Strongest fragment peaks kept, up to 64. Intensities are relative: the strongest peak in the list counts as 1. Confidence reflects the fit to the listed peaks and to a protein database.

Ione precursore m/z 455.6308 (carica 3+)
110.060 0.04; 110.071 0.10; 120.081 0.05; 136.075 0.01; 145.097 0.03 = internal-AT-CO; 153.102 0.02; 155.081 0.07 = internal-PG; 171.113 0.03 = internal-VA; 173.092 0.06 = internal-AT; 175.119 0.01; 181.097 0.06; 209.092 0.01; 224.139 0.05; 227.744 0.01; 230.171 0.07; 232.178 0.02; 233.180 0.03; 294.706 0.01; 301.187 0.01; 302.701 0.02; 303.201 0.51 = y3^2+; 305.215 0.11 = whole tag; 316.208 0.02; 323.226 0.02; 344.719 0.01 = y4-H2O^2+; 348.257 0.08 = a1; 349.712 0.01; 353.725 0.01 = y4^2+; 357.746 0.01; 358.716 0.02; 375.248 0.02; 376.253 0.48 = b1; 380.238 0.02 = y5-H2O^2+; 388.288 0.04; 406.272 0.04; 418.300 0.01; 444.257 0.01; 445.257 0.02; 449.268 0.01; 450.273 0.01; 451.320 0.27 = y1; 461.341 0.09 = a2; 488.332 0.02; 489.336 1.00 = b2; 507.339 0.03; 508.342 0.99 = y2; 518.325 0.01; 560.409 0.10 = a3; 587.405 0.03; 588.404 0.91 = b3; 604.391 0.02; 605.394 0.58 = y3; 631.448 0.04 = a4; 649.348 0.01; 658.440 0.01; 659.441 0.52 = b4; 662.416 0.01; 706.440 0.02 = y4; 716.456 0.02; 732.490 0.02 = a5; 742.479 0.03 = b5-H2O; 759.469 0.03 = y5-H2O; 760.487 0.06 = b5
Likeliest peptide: (+304.21)-ALVATPGK(+304.21)
P(correct): 0.99
Also possible: -
Share of listed intensity explained: 87% | Species: Homo sapiens | Observed mass: 1363.871 Da

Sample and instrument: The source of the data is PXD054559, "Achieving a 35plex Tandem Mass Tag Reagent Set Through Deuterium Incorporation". The sample material stems from Homo sapiens. Experimental condition: material: cells. Digest: trypsin. The spectra were recorded with HCD fragmentation.